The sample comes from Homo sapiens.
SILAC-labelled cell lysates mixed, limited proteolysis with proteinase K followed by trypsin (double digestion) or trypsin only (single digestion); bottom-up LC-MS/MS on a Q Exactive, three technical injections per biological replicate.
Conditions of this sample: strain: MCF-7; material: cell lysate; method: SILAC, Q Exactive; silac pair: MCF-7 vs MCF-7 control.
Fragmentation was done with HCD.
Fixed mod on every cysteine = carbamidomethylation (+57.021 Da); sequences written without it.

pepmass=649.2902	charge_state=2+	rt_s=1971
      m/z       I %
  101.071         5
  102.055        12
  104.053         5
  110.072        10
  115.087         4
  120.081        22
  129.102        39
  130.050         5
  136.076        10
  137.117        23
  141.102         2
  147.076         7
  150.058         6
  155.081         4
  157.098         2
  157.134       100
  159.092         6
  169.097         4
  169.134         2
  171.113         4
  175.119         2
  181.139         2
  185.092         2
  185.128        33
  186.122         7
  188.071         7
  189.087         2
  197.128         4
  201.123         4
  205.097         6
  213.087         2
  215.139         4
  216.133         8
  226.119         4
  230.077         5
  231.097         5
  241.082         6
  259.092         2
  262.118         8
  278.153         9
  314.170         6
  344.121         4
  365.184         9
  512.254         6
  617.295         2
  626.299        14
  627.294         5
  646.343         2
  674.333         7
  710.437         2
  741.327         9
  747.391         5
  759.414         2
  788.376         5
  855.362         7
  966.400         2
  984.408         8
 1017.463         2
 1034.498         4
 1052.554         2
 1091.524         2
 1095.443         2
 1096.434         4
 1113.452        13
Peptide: AIEENN[Deamidated]NFSKM 60% / ALEENN[Deamidated]NFSKM 35%
Fragment ions under the best match:
- 150.06: y1 +M
- 278.15: y2 +K
- 365.18: y3 +S
- 512.25: y4 +F
- 626.30: y5 +N
- 741.33: y6 +N[Deamidated]
- 855.36: y7 +N
- 984.41: y8 +E
- 1113.45: y9 +E
- 185.13: b2 +AI
- 314.17: b3 +E
- 966.40: y8-H2O
- 1095.44: y9-H2O
- 1096.43: y9-NH3
- 157.13: a2
- 216.13: internal-SK
- 230.08: internal-NN[Deamidated]
- 231.10: internal-EE-CO
- 241.08: internal-EE-H2O
- 259.09: internal-EE
- 262.12: internal-NF
- 344.12: internal-NN[Deamidated]N
- 102.06: imm E
- 104.05: imm M
- 120.08: imm F